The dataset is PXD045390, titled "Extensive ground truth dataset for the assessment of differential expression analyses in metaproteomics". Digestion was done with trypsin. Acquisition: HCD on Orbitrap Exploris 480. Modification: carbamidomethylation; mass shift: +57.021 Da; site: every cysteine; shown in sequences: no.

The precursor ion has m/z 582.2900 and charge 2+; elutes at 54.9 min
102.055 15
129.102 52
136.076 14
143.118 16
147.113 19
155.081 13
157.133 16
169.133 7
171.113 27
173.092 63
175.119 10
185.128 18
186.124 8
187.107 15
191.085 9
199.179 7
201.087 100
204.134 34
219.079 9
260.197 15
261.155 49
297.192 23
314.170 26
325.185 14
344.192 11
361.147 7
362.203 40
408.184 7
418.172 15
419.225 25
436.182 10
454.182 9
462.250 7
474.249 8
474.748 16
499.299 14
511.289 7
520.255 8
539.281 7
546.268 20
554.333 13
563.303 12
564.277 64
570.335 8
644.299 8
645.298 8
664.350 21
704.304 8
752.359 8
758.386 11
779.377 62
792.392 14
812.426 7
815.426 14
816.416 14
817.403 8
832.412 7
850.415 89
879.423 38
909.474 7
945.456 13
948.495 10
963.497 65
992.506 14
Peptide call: AELADTTSDLK 99%
Modifications: none
Mass error: -5.4 ppm
Intensity explained: 42%
Cleavages seen: 8 of 10
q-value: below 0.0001
Observed mass: 1162.565 Da
Peak annotations: b2 (201.087); y8 (850.415); y9 (963.497); a2 (173.092); y7 (779.377); y1-H2O (129.102); b3 (314.170); y6 (664.350); y1 (147.113); imm E (102.055); y2 (260.197); y5 (563.303); y4 (462.250)